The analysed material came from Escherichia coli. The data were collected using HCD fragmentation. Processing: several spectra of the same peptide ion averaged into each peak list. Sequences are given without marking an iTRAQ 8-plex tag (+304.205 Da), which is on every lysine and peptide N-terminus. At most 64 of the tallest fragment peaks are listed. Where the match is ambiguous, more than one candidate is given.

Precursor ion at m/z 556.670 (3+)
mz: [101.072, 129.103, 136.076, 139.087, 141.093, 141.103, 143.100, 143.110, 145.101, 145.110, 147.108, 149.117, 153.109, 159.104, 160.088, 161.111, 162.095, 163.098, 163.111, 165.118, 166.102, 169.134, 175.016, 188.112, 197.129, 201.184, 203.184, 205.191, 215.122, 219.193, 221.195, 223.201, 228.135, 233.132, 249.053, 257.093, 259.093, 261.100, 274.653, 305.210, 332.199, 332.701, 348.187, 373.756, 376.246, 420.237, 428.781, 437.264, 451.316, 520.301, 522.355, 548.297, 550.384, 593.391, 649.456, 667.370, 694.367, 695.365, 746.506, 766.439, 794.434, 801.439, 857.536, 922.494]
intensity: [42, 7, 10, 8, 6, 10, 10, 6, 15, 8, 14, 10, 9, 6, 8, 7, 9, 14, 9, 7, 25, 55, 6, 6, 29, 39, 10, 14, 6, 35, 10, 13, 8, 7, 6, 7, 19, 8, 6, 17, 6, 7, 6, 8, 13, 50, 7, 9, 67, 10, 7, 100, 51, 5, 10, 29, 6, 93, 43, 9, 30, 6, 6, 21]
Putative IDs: {"DQFVQPVVK": "99%"}
PTMs: only the fixed ones | Calculated monoisotopic mass: 1666.9868 Da | Intensity explained: 60% | Bonds covered: 8 of 8 | Protein match: Osmotically-inducible putative lipoprotein OsmE (osmE, P0ADB1) | Order not shown by the fragments: none
Matched peaks: 101.072 (imm. Q) | 169.134 (int PV-CO) | 197.129 (int PV) | 228.135 (int VQ) | 305.210 (cleaved tag) | 373.756 (y4++) | 420.237 (b1) | 451.316 (y1) | 520.301 (a2) | 548.297 (b2) | 550.384 (y2) | 649.456 (y3) | 667.370 (a3) | 695.365 (b3) | 746.506 (y4) | 766.439 (a4) | 794.434 (b4) | 857.536 (y5-NH3) | 922.494 (b5)